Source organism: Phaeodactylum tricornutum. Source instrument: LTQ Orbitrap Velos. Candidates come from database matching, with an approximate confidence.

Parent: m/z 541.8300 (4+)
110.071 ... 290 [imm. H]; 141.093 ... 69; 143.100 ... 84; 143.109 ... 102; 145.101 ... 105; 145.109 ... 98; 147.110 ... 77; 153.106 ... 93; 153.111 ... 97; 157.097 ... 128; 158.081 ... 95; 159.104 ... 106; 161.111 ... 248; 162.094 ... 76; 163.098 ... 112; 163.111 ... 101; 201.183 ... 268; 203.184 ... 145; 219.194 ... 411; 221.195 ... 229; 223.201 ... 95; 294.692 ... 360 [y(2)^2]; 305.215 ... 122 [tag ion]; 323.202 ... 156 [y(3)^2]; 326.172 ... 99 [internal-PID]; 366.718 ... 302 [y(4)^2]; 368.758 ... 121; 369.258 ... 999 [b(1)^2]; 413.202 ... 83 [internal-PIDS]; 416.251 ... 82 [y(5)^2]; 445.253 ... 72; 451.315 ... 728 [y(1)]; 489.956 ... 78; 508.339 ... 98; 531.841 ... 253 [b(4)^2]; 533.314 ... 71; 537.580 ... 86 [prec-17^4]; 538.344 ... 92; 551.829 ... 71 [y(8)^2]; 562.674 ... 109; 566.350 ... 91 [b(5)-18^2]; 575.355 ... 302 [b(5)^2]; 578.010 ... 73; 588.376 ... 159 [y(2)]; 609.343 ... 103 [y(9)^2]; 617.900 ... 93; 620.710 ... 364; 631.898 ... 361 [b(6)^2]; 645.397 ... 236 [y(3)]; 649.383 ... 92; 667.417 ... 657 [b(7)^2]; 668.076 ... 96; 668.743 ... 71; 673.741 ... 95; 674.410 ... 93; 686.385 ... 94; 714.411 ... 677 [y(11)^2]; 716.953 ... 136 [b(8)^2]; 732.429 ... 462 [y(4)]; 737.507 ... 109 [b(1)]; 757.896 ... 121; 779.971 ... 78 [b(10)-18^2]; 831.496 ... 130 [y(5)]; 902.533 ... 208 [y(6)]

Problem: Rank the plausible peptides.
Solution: (itraq8)-K(itraq8)PIDSIAVSGHK(itraq8)
How sure: firm

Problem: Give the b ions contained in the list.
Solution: b1, b4, b5, b6, b7 and b8.